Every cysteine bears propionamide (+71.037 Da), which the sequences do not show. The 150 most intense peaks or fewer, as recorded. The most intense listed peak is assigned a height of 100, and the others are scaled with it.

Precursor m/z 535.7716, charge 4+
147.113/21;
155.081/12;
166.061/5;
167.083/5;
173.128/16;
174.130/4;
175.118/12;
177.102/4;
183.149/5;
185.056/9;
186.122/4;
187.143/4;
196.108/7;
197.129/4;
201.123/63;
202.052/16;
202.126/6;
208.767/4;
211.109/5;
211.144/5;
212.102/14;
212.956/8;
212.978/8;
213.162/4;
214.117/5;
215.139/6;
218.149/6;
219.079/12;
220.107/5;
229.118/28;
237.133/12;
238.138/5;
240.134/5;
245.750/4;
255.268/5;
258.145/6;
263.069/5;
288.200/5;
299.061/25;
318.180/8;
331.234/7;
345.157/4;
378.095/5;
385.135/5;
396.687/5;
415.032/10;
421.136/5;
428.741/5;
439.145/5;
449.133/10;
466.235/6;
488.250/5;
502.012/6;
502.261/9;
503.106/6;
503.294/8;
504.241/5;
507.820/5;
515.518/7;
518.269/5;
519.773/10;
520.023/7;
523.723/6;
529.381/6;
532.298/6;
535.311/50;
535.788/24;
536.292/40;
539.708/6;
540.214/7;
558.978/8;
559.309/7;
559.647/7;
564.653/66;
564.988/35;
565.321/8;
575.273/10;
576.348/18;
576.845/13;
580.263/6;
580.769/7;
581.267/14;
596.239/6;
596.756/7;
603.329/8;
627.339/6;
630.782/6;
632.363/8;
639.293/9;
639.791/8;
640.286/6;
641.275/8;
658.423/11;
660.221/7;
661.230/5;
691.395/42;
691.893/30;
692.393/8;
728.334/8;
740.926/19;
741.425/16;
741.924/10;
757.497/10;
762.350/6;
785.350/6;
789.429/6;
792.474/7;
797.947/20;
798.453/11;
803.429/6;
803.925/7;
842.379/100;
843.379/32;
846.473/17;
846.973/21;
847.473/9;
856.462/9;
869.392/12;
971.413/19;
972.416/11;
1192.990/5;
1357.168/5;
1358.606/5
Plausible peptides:
  AM(ox)DDPNVTEHEKVELLRK	0.99
Mods: oxidation on M2
Molecular formula: C90H150N26O32S
Monoisotopic mass: 2139.0630 Da
Explained intensity: 35%
Bond coverage: 11 of 17
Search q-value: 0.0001
Protein's organism: Bos taurus
Precursor neutral mass: 2139.057 Da
Marked peaks: 147.113 (y1+); 155.081 (b2-CH4SO+); 219.079 (b2+); 378.095 (internal M(ox)DD); 385.135 (b4-CH4SO+); 421.136 (a4+); 449.133 (b4+); 507.820 (y8++); 519.773 (precursor-CH4SO++++); 520.023 (precursor-CH4SO++++ iso1); 529.381 (y4+); 532.298 (y13+++); 564.653 (y14+++); 564.988 (y14+++ iso1); 565.321 (y14+++ iso2); 576.348 (y9++); 576.845 (y9++ iso1); 632.363 (y10-NH3++); 658.423 (y5+); 660.221 (b6+); 661.230 (b6+ iso1); 691.395 (y11++); 691.893 (y11++ iso1); 692.393 (y11++ iso2); 740.926 (y12++); 741.425 (y12++ iso1); 741.924 (y12++ iso2); 757.497 (y6+); 789.429 (y13-NH3++); 797.947 (y13++); 798.453 (y13++ iso1); 846.473 (y14++); 846.973 (y14++ iso1); 847.473 (y14++ iso2)

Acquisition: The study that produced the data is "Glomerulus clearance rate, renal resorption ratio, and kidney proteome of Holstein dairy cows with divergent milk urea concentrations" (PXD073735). Source organism: Bos taurus. The sample: strain: German Holstein; material: kidney cortex and medulla; medium: total mixed ration, 15% crude protein. The enzyme used for digestion was trypsin. Mass spectrometer: Q Exactive HF.